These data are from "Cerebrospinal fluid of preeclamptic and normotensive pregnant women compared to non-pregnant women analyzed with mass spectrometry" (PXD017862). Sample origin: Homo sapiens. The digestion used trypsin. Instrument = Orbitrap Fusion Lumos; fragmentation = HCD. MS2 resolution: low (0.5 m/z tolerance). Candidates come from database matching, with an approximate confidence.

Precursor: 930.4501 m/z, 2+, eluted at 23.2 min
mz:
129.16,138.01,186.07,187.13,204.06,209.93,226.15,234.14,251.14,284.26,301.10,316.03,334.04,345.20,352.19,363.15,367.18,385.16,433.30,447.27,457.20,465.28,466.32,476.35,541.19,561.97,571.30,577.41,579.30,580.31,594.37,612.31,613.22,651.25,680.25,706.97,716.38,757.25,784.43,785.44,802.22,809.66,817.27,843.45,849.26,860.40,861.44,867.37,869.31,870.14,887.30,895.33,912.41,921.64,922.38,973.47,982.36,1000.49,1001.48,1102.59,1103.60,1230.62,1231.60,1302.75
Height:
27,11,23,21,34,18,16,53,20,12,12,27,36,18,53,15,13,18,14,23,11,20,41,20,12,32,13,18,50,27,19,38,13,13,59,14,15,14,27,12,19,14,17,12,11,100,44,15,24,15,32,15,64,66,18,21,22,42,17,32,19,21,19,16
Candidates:
1. ENGEEAKELPGETLESK [0.99]
Formula: C77H126N20O33 | Mass error: +3.2 ppm | Explained intensity: 42% | Bonds covered: 10 of 16 | From protein: Cell growth regulator with EF hand domain protein 1 (CGREF1, Q99674) | Location: 284-300 | Organism: Homo sapiens | Residues whose order the peaks leave open: E1-G3, P10-E12, S16-K17
Marked peaks: 129.16 y1-H2O, 226.15 b2-H2O, 234.14 y2, 301.10 b3, 345.20 y3-H2O, 363.15 y3, 476.35 y4, 541.19 b5-H2O, 577.41 y5, 651.25 y12++, 860.40 y8, 861.44 y8 13C, 869.31 b8-H2O, 870.14 b8-H2O 13C, 887.30 b8, 921.64 precursor-H2O++, 973.47 y9, 982.36 b9-H2O, 1000.49 b9, 1001.48 b9 13C, 1102.59 y10, 1103.60 y10 13C, 1230.62 y11, 1231.60 y11 13C